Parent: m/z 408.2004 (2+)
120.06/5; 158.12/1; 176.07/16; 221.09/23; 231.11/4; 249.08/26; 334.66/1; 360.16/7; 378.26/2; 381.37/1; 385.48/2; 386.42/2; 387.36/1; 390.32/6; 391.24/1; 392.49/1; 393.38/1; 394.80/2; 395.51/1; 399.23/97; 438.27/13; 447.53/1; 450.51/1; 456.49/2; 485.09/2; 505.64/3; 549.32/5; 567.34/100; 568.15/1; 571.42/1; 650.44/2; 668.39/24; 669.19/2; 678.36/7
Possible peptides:
* FTEGSFK (99%)
Mods: none; Calculated monoisotopic mass: 814.3861 Da; Error: +0.2 ppm; Share of listed intensity explained: 82%; Bonds covered: 3 of 6; Protein match: Isocitrate dehydrogenase [NADP] (icd, P65099); Neutral mass: 814.386 Da; Residues the ladder does not order: G4-K7
Peak identities: 567.34 -> y5, 399.23 -> precursor-H2O++, 249.08 -> b2, 668.39 -> y6, 221.09 -> a2, 438.27 -> y4, 360.16 -> b3-H2O, 549.32 -> y5-H2O, 231.11 -> b2-H2O, 650.44 -> y6-H2O, 568.15 -> y5 M+1

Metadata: Material from Staphylococcus aureus subsp. aureus str. Newman was analysed. Proteins were subjected to digestion with trypsin. Fragmentation used: CID. Fragment m/z values are accurate only to about 0.5.